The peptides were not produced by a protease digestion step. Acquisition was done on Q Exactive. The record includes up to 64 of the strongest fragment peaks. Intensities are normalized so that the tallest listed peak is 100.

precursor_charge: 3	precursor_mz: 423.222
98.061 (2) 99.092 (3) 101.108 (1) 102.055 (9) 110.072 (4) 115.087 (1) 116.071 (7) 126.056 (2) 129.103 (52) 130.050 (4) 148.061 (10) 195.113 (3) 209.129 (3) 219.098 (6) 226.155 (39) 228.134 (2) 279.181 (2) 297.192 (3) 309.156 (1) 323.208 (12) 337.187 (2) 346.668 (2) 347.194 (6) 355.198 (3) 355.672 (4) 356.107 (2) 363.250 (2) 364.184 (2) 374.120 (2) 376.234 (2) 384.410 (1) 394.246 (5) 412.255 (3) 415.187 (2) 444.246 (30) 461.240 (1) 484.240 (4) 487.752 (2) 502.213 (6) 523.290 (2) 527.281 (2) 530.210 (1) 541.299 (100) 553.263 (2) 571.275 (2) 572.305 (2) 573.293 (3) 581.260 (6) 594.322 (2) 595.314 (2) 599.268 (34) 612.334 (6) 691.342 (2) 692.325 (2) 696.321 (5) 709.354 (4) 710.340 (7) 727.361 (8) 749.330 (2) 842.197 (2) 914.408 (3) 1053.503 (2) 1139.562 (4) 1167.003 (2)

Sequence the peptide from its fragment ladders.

The precursor ion at m/z 423.222 carries charge 3+, so its neutral mass is 1266.644 Da.

Starting from water plus a proton (19.018), the y series reads from the C-terminus:
y1 148.061: +129.043 = E
y2 219.098: +71.037 = A
y3 347.194: +128.096 = K
y4 444.246: +97.052 = P
y5 541.299: +97.053 = P
y? 914.408: +373.109 = residues not identified by this step
y? 1139.562: +225.154 = possibly K + P
Step from the last y ion to MH+: 128.09 = K

Start at 1.007 (a proton) and follow the b series from the N-terminus:
b2 226.155: +225.148 = possibly K + P
b? 612.334: +386.179 = residues not identified by this step
b? 727.361: +115.027 = D

Across the two ladders, b 226.155 to the complement of y 1139.562: 97.06 = P
Across the two ladders, b 226.155 to the complement of y 914.408: 128.10 = K
Across the two ladders, b 612.334 to the complement of y 914.408: 258.08 = maybe E + E

That gives KPK<gap 258.08>DPPKAE; these steps do not settle the rest.

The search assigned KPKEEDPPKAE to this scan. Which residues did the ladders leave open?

258.08: EE, 258.085 by calculation
Calculated mass 1266.646 Da; observed 1266.644 Da.

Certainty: almost certain
Ions assigned:
mz,ion
101.108,a1
102.055,imm(E)
130.050,y1-18
148.061,y1
195.113,internal PP
209.129,b2-17
219.098,y2
226.155,b2
297.192,internal PKA
323.208,internal PPK
337.187,internal PKE-18
347.194,y3
355.198,internal PKE
355.672,b6-17^2
356.107,internal EED-18
364.184,b6^2
374.120,internal EED
394.246,internal PPKA
444.246,y4
461.240,b8^2
484.240,internal PKEE
502.213,internal KEED
523.290,y5-18
541.299,y5
594.322,b5-18
595.314,b5-17
599.268,internal PKEED
612.334,b5
696.321,internal PKEEDP
709.354,b6-18
710.340,b6-17
727.361,b6
914.408,y8
1139.562,y10